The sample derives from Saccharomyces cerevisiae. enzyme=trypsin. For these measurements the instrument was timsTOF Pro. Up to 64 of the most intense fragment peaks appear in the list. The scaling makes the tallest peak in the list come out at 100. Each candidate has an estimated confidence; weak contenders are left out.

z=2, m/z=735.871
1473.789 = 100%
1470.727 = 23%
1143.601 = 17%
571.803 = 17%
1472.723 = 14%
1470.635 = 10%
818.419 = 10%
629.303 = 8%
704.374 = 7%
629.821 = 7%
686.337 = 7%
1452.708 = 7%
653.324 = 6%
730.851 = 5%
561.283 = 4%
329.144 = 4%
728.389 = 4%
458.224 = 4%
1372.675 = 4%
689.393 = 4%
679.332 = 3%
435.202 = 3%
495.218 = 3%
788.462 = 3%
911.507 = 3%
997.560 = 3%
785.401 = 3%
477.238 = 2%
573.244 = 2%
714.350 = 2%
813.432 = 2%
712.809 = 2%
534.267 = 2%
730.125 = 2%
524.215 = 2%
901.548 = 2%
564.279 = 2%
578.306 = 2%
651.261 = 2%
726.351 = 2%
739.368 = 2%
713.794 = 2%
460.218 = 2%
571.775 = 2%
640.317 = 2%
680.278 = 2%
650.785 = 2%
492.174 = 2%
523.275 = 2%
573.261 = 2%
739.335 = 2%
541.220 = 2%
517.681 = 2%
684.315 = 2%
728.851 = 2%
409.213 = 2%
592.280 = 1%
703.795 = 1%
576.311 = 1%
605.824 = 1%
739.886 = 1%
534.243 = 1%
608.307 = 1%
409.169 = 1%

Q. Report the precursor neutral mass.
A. 1469.727 Da, obtained as 2 × (m/z − 1.00728).

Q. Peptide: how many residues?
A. Residue count: 14.

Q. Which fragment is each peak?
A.
mz,ion
435.20,y4
534.27,y5
704.37,y7
818.42,y8
523.28,y10(2+)
571.80,y11(2+)
686.34,y13(2+)
329.14,b3
653.32,b6
409.17,b4-NH3
1470.73,precursor

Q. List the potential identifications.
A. VNDPNINGLVC[+57.0215]AGK
Match confidence: high, 99%

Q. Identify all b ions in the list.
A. b3 and b6.